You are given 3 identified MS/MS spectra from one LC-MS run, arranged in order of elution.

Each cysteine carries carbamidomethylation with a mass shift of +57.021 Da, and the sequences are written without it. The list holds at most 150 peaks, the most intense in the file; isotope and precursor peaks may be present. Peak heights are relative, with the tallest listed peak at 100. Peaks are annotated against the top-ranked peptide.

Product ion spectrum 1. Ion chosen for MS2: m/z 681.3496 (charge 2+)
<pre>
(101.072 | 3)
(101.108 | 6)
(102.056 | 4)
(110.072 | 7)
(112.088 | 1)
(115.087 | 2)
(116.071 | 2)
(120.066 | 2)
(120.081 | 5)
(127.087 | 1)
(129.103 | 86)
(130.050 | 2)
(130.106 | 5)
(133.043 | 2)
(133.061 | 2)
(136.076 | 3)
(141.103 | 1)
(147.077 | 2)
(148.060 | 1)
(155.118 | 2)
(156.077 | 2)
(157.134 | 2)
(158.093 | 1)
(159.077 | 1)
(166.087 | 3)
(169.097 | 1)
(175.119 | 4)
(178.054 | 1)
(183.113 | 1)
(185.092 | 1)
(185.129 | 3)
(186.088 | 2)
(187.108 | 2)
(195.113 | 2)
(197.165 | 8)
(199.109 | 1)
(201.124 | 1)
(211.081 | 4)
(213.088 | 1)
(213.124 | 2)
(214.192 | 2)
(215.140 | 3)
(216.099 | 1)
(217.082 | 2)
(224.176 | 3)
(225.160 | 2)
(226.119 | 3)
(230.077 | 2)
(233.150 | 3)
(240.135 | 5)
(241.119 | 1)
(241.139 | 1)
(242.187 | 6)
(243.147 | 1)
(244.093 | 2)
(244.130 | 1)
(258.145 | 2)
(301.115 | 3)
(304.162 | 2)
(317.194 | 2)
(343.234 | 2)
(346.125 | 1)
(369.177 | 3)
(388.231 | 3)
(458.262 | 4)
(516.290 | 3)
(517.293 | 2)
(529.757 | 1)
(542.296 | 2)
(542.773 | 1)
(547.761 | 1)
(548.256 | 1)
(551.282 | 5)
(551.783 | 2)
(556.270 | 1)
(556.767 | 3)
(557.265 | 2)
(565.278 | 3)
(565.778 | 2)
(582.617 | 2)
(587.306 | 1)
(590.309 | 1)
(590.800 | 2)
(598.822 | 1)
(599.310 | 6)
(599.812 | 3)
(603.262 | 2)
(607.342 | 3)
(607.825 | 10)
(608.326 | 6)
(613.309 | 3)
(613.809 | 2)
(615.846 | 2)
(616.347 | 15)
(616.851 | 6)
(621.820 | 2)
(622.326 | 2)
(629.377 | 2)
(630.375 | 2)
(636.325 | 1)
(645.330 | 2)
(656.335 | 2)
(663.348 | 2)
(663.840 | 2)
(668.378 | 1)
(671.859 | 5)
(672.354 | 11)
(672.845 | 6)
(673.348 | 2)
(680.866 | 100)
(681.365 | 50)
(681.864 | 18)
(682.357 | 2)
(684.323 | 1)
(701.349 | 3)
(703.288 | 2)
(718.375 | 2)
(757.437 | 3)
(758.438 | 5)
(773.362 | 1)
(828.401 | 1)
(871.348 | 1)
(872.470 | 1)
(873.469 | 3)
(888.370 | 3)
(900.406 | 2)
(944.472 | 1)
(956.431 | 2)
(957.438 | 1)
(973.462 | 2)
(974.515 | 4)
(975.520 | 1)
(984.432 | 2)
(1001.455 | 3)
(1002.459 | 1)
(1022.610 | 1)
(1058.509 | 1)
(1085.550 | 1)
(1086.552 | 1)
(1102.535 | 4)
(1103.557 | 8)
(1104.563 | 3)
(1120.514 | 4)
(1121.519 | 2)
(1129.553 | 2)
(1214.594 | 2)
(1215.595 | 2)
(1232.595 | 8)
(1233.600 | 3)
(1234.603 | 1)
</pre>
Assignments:
y1+ +T: 120.07
y2+ +L: 233.15
y10+: 1120.51
b2+ +KI: 242.19
b3+ +T: 343.23
b4+ +D: 458.26
b5+ +E: 587.31
b6+ +N: 701.35
b8+ +KD: 944.47
b9+ +N: 1058.51
b9++: 529.76
b10+ +A: 1129.55
b10++: 565.28
b11++ +L: 621.82
y1-H2O+: 102.06
y2-H2O+: 215.14
y9-H2O+: 1001.46
y11-H2O+: 1215.60
b2-H2O+: 224.18
b2-NH3+: 225.16
b6-NH3+: 684.32
b10-H2O++: 556.27
b10-NH3++: 556.77
b11-NH3++: 613.31
a1+: 101.11
a2+: 214.19
a6+: 673.35
p-NH3++: 672.85
int DNA: 301.12
int TDE: 346.13
b10-NH3++ M+1: 557.27
b10++ M+1: 565.78
b11-NH3++ M+1: 613.81
b11++ M+1: 622.33
y9-H2O+ M+1: 1002.46
y10+ M+1: 1121.52
Likeliest peptide: KITDENKDNALT [secure]
Modified residues: none
Mass error: +0.9 ppm
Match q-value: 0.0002
Precursor neutral mass: 1360.685 Da

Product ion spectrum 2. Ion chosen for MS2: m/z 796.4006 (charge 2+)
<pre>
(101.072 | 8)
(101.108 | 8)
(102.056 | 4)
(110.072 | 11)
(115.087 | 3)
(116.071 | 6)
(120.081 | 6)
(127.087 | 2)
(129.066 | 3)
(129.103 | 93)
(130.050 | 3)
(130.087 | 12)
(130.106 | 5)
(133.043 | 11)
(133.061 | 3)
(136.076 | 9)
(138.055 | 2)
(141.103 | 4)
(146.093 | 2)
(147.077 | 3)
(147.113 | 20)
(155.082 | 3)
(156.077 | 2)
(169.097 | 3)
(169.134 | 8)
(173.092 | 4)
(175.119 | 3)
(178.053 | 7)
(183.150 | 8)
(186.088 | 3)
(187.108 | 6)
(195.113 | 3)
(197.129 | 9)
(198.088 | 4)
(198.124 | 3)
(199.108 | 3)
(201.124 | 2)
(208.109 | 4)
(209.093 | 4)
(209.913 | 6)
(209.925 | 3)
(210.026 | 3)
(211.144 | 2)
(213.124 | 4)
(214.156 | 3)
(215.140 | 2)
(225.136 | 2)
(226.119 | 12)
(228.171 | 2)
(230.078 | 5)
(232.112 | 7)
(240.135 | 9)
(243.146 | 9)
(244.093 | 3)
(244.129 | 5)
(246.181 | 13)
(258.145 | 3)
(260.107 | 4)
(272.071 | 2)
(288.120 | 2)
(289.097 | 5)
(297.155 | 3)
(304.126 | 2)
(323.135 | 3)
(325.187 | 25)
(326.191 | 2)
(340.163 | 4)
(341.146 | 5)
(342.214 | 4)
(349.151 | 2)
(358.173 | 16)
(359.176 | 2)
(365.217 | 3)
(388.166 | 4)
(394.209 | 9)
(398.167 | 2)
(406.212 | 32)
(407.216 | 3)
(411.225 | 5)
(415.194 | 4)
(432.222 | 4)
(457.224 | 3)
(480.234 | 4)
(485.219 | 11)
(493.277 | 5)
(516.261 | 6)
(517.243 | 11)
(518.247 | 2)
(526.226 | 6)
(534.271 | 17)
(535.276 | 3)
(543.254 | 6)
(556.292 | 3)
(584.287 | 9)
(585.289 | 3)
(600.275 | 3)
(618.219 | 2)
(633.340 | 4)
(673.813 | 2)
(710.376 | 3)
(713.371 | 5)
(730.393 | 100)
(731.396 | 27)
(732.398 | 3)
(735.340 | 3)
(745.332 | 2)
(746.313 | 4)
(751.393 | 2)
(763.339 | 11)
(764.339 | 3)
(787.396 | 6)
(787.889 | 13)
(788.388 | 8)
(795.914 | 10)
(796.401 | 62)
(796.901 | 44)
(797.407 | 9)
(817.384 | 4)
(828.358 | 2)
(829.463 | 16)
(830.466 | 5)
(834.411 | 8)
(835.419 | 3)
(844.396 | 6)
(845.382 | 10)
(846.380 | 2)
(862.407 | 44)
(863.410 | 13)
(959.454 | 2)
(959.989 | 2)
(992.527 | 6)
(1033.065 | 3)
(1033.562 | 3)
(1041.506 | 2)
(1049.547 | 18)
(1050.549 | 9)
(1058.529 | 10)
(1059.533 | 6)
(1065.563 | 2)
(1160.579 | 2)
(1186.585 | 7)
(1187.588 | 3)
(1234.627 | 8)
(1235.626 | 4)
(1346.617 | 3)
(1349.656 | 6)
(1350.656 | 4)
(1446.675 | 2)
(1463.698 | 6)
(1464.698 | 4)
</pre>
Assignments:
y1+ +K: 147.11
y2+ +V: 246.18
y3+ +C: 406.21
y4+ +Q: 534.27
y5+ +V: 633.34
y6+ +P: 730.39
y7+ +V: 829.46
y8+ +Y: 992.53
y9+ +G: 1049.55
y11+ +GQ: 1234.63
y12+ +D: 1349.66
y13+ +N: 1463.70
b2+ +KN: 243.15
b3+ +D: 358.17
b4+ +G: 415.19
b5+ +Q: 543.25
b6+ +G: 600.28
b7+ +Y: 763.34
b8+ +V: 862.41
b9+ +P: 959.45
b9++: 480.23
b10+ +V: 1058.53
b11+ +Q: 1186.59
b12+ +C: 1346.62
b12++: 673.81
y1-H2O+: 129.10
y1-NH3+: 130.09
y2-H2O+: 228.17
y4-H2O+: 516.26
y4-NH3+: 517.24
y6-NH3+: 713.37
y10-NH3+: 1160.58
y13-NH3+: 1446.68
b2-H2O+: 225.14
b2-NH3+: 226.12
b3-H2O+: 340.16
b3-NH3+: 341.15
b4-NH3+: 398.17
b5-NH3+: 526.23
b7-H2O+: 745.33
b7-NH3+: 746.31
b8-H2O+: 844.40
b8-NH3+: 845.38
b10-NH3+: 1041.51
a1+: 101.11
a7+: 735.34
a8+: 834.41
p-H2O++: 787.40
p-NH3++: 787.89
p++: 796.40
int VP-CO: 169.13
int GQ: 186.09
int VP: 197.13
int ND: 230.08
int CV-CO: 232.11
int CV: 260.11
int QC: 289.10
int PVQ: 325.19
int QGY: 349.15
int VQC: 388.17
int PVQC: 485.22
int PVQCV: 584.29
imm. Q: 101.07
imm. C(cam): 133.04
imm. Y: 136.08
y1-H2O+ M+1: 130.11
int PVQ M+1: 326.19
b3+ M+1: 359.18
y3+ M+1: 407.22
y4-NH3+ M+1: 518.25
y4+ M+1: 535.28
int PVQCV M+1: 585.29
y6+ M+1: 731.40
y6+ M+2: 732.40
b7+ M+1: 764.34
p-NH3++ M+1: 788.39
p++ M+1: 796.90
p++ M+2: 797.41
y7+ M+1: 830.47
a8+ M+1: 835.42
b8-NH3+ M+1: 846.38
b8+ M+1: 863.41
y9+ M+1: 1050.55
b10+ M+1: 1059.53
b11+ M+1: 1187.59
y11+ M+1: 1235.63
y12+ M+1: 1350.66
y13+ M+1: 1464.70
Likeliest peptide: KNDGQGYVPVQCVK [secure]
Modified residues: only the fixed ones
Mass error: +2.6 ppm
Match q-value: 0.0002
Precursor neutral mass: 1590.787 Da

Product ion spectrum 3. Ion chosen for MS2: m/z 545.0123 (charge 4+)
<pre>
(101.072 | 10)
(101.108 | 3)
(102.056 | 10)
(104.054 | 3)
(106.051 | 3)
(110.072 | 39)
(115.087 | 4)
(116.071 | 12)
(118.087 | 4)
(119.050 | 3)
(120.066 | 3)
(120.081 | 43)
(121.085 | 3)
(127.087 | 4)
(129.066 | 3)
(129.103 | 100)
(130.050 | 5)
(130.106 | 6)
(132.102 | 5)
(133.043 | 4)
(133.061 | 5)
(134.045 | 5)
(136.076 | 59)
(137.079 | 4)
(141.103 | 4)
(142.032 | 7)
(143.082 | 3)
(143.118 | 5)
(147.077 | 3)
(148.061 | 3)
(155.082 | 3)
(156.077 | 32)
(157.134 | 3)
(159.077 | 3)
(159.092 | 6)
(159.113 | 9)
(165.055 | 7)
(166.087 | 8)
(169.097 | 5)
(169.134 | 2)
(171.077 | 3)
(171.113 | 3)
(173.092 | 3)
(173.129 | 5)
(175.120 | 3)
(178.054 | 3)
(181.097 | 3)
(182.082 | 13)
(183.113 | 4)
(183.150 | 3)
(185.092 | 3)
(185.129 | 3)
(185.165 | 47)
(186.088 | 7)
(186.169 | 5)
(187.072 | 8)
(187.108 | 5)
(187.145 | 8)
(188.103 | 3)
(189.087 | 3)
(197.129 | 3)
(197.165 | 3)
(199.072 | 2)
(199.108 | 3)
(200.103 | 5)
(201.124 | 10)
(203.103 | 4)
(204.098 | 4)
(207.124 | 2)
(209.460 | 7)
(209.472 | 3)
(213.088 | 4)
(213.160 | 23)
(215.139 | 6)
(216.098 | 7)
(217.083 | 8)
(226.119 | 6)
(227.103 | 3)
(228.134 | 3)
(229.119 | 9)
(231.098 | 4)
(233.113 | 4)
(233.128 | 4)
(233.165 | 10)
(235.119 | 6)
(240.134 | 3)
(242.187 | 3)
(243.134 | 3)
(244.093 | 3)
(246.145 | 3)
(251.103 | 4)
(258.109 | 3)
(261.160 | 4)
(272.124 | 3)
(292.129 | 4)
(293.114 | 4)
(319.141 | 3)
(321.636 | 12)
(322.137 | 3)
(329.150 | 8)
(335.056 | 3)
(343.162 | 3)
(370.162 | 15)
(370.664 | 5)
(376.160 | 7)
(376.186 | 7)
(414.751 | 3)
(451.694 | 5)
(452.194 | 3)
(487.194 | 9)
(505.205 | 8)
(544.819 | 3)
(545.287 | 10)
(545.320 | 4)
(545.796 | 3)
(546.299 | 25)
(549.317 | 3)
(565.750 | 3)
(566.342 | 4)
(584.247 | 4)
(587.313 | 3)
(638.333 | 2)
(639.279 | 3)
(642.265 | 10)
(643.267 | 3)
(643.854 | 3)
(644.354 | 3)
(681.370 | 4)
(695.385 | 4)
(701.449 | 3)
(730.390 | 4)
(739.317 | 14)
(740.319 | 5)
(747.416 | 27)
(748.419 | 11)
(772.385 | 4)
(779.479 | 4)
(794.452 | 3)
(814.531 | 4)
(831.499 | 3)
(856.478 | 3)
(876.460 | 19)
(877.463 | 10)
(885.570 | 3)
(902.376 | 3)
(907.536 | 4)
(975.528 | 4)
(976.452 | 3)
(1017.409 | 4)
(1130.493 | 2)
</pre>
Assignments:
y1+ +H: 156.08
y2+ +Y: 319.14
y3+ +G: 376.16
y4+ +E: 505.21
y5+ +H: 642.27
y5++: 321.64
y6+ +P: 739.32
y6++: 370.16
y7+ +Y: 902.38
y7++: 451.69
y8+ +D: 1017.41
y9+ +L: 1130.49
y9++: 565.75
y10++ +F: 639.28
b7+: 772.39
b11++: 638.33
y4-H2O+: 487.19
b2-NH3+: 226.12
a1+: 101.11
int FLD: 376.19
int PHEGY: 584.25
imm. E: 102.06
imm. H: 110.07
imm. F: 120.08
imm. Y: 136.08
imm. F M+1: 121.09
imm. Y M+1: 137.08
y5++ M+1: 322.14
y6++ M+1: 370.66
y7++ M+1: 452.19
y5+ M+1: 643.27
y6+ M+1: 740.32
Likeliest peptide: KNTEEGLKFLDYPHEGYH [probable]
Modified residues: none
Mass error: -1.1 ppm
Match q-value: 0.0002
Precursor neutral mass: 2176.020 Da

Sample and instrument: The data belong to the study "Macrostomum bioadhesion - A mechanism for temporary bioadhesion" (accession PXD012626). Taxonomy: Macrostomum lignano. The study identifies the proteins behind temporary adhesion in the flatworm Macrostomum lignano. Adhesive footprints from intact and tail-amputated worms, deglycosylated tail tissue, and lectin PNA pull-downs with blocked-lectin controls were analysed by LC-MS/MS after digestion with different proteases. Recorded for this sample: strain: DV1; material: tail tissue; extract: deglycosylated. Digest: Lys-N. Fragmentation: HCD; instrument: Q Exactive.